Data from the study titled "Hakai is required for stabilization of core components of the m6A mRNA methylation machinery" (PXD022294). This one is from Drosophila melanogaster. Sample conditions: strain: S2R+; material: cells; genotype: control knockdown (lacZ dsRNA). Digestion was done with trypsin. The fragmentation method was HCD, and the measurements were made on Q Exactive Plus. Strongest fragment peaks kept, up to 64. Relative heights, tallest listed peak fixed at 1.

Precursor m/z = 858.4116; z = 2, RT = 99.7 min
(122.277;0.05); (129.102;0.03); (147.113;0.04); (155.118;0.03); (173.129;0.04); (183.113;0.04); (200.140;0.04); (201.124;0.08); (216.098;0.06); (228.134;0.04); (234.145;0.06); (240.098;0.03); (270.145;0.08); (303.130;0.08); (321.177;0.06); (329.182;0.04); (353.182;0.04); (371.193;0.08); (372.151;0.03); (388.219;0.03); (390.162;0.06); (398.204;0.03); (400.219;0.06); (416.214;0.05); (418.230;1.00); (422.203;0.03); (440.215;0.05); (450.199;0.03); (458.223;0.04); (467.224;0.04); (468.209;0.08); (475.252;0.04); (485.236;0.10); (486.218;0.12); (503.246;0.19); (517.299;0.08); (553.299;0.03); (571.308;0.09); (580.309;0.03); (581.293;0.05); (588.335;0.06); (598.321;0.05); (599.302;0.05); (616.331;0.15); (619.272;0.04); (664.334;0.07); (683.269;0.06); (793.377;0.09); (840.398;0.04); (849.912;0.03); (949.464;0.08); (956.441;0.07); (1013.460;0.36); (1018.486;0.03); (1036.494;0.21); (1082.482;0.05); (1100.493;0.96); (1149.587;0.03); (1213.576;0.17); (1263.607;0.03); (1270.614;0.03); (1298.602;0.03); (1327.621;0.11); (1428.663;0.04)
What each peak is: 418.230 [y4+]; 1100.493 [y10+]; 1013.460 [y9+]; 1036.494 [y10-CH4SO+]; 503.246 [b5+]; 1213.576 [y11+]; 616.331 [b6+]; 486.218 [b5-NH3+]; 1327.621 [y12+]; 485.236 [b5-H2O+]; 793.377 [y7+]; 201.124 [b2+]; 517.299 [y5+]; 303.130 [int STN]; 371.193 [b4-H2O+]; 270.145 [b3-H2O+]; 949.464 [y9-CH4SO+]; 956.441 [y8+]; 664.334 [y6+]; 216.098 [int TN]; 390.162 [int SSTN]; 234.145 [y2+]; 588.335 [a6+]; 321.177 [y3+]; 400.219 [y4-H2O+]; 599.302 [b6-NH3+]; 598.321 [b6-H2O+]; 416.214 [int STNI]; 1082.482 [y10-H2O+]; 228.134 [int NI]; 183.113 [b2-H2O+]; 329.182 [int TNI]; 147.113 [y1+]; 1428.663 [y13+]; 200.140 [int NI-CO]; 475.252 [a5+]; 173.129 [a2+]; 1298.602 [b12+]; 1149.587 [y11-CH4SO+]; 129.102 [y1-H2O+]
Best hit: LSSTNISGYEM(+15.99)VPSSK
Probability correct: 0.99
Monoisotopic mass: 1714.8084 Da
Precursor mass error: +0.2 ppm
Share of listed intensity explained: 84%
Observed mass: 1714.809 Da
Order taken from the database: L1-S2